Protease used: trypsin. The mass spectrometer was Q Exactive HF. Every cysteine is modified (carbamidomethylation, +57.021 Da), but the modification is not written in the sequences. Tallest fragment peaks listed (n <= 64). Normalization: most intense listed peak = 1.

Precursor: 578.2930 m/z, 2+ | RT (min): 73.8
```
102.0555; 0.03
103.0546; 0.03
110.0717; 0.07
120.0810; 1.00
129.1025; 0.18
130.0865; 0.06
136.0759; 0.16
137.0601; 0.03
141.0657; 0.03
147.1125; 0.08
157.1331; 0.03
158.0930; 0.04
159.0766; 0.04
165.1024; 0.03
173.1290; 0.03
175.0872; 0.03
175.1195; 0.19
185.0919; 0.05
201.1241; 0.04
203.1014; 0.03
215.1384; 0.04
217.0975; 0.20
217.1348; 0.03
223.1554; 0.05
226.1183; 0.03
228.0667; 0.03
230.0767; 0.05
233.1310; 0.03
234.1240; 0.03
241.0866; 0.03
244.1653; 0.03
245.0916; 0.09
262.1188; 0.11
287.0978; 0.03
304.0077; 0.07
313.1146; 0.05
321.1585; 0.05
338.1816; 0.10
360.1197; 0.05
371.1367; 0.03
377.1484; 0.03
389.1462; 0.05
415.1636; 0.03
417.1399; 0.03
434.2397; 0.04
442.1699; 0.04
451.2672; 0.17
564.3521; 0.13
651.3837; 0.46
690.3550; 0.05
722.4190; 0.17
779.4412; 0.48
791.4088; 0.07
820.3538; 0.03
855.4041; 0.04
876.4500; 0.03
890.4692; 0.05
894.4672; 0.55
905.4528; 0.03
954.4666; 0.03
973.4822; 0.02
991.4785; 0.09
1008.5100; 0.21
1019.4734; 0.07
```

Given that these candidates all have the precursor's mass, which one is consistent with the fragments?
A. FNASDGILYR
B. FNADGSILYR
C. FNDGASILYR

C
The b and y ions that match come to 7 for A, 8 for B and 11 for C.

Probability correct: 0.99
Peak annotations: imm(F) = 120.0810; y8 = 894.4672; y7 = 779.4412; y5 = 651.3837; y9 = 1008.5100; y1 = 175.1195; y6 = 722.4190; y3 = 451.2672; imm(Y) = 136.0759; y4 = 564.3521; b2 = 262.1188; y2 = 338.1816; y9-NH3 = 991.4785; b2-NH3 = 245.0916; b3-NH3 = 360.1197; ND internal = 230.0767; y2-NH3 = 321.1585; SI internal = 201.1241; y1-NH3 = 158.0930; y3-NH3 = 434.2397; AS internal = 159.0766; a2 = 234.1240; NDG internal = 287.0978; b4-NH3 = 417.1399; b3 = 377.1484; SI-CO internal = 173.1290; y8-H2O = 876.4500; AS-H2O internal = 141.0657